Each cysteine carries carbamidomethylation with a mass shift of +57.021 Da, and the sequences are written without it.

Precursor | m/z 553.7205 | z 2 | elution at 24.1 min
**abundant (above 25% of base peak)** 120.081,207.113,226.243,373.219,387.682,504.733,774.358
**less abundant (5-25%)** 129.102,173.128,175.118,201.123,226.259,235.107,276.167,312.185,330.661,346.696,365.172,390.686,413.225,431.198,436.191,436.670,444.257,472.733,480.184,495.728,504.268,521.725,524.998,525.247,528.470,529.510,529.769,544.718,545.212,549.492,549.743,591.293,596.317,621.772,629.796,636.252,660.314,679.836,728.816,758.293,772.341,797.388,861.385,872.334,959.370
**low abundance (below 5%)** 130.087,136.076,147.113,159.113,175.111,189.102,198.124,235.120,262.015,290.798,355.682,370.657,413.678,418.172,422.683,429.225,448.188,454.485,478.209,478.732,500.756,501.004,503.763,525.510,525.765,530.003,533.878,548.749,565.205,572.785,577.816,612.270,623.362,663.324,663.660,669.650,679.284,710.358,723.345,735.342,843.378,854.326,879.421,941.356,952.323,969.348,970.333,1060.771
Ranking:
  FSNS[Phospho]M[Oxidation]APTR: 0.99
Modified residues: phosphorylation on S4 and oxidation on M5 | Molecular formula: C42H68N13O18PS | Theoretical neutral mass: 1105.4264 Da | Cleavages seen: 8 of 8 | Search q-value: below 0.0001 | Neutral mass: 1105.426 Da
Fragment matches:
120.08,F immonium
387.68,y7-H3PO4(2+)
373.22,y3
504.73,precursor-H3PO4(2+)
774.36,y7-H3PO4
207.11,a2
431.20,y8-H3PO4(2+)
480.18,y8(2+)
444.26,y4
175.12,y1
861.39,y8-H3PO4
660.31,y6-H3PO4
872.33,y7
235.11,b2
436.67,y7(2+)
544.72,precursor-H2O(2+)
758.29,y6
591.29,y5
959.37,y8
521.73,precursor-CH4SO(2+)
545.21,precursor-NH3(2+)
330.66,y6-H3PO4(2+)
276.17,y2
941.36,y8-H2O
418.17,b4-H3PO4
565.21,b5-H3PO4
448.19,y8-CH4SO(2+)
854.33,y7-H2O

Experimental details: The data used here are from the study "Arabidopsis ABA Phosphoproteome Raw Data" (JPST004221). The sample analysed here came from Arabidopsis thaliana. The sample: strain: Col-0; genotype: wild type; material: root; treatment: abscisic acid (ABA); dose: 50 µM; time: 0 min; extract: phosphopeptide enrichment (HAMMOC). The digesting enzyme was trypsin. Precursors were fragmented using HCD; instrument: Q Exactive.